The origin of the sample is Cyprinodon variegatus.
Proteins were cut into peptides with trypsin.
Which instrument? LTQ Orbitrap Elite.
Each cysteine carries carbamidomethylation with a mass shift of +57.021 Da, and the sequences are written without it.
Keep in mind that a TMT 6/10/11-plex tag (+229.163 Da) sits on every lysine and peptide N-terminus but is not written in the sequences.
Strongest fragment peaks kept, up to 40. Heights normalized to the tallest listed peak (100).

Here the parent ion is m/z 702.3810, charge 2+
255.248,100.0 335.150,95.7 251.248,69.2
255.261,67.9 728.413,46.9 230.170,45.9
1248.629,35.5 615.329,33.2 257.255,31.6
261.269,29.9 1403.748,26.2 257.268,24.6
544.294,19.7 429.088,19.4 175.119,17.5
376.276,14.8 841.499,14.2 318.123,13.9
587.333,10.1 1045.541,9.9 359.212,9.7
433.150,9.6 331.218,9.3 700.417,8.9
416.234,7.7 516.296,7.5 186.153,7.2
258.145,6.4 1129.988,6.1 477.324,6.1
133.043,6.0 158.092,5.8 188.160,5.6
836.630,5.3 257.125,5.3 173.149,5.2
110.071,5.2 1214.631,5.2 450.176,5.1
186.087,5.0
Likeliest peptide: EGQALLIDCR
ID confidence: very high, 99%
PTMs: only the fixed ones; Calculated mass: 1402.7441 Da; Precursor error: +2.4 ppm; Share of listed intensity explained: 48%; Backbone bonds with an ion: 9 of 9; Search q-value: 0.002; Taxon: Cyprinodon variegatus; Order not shown by the fragments: none
Fragment ions: y1 (175.119) | y2 (335.150) | y3 (450.176) | y9 (1045.541) | b1 (359.212) | b2 (416.234) | b3 (544.294) | b4 (615.329) | b5 (728.413) | b6 (841.499) | y1-NH3 (158.092) | y2-NH3 (318.123) | y3-NH3 (433.150) | a1 (331.218) | a3 (516.296) | a4 (587.333) | a5 (700.417) | precursor (1403.748) | internal GQA (257.125) | C(cam) immonium (133.043) | intact tag (230.170)